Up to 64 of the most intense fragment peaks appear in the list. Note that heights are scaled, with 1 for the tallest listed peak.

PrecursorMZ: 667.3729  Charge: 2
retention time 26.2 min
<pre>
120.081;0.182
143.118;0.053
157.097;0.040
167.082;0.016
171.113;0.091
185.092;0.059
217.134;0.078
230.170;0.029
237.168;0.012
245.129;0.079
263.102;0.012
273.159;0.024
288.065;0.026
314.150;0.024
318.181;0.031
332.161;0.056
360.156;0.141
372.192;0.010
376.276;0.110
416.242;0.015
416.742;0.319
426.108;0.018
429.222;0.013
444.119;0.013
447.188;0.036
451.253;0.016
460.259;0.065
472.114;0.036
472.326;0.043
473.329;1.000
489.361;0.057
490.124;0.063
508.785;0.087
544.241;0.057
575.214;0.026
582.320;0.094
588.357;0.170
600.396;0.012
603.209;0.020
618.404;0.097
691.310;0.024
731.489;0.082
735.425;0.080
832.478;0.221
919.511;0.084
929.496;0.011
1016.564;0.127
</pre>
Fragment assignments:
immonium F 120.081
a_2 143.118
int PS-CO 157.097
int PS-H2O 167.082
b_2 171.113
int PS 185.092
int FP-CO 217.134
tag ion 230.170
int FP 245.129
int FD 263.102
int FPS-H2O 314.150
b_3 318.181
int FPS 332.161
int PFD 360.156
y_1 376.276
y_5²⁺ 416.742
int SPFD 447.188
y_6-H2O²⁺ 451.253
y_6²⁺ 460.259
y_2 473.329
y_7²⁺ 508.785
int PSPFD 544.241
y_8²⁺ 582.320
y_3 588.357
y_4 735.425
y_5 832.478
y_6 919.511
y_7 1016.564
Peptide candidates:
#1 AVFPSPFDPK(tmt): almost certain
PTMs: a TMT 6/10/11-plex tag on K10
Elemental formula: C62[13C]4H97N12[15N]O16
Monoisotopic mass: 1332.7281 Da
Mass error: +2.4 ppm
Bond coverage: 8 of 9
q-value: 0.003
Residues the ladder does not order: A1-V2

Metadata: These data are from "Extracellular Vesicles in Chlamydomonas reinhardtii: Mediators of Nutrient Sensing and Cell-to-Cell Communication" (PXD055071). This sample is of Chlamydomonas reinhardtii origin. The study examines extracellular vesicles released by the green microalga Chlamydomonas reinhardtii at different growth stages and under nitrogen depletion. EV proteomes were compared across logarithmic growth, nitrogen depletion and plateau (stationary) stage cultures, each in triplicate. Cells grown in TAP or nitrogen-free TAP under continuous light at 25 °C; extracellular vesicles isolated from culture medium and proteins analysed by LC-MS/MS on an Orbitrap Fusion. Sample conditions: material: extracellular vesicles from culture medium. The proteins were cleaved with trypsin. Acquisition: HCD on Orbitrap Fusion.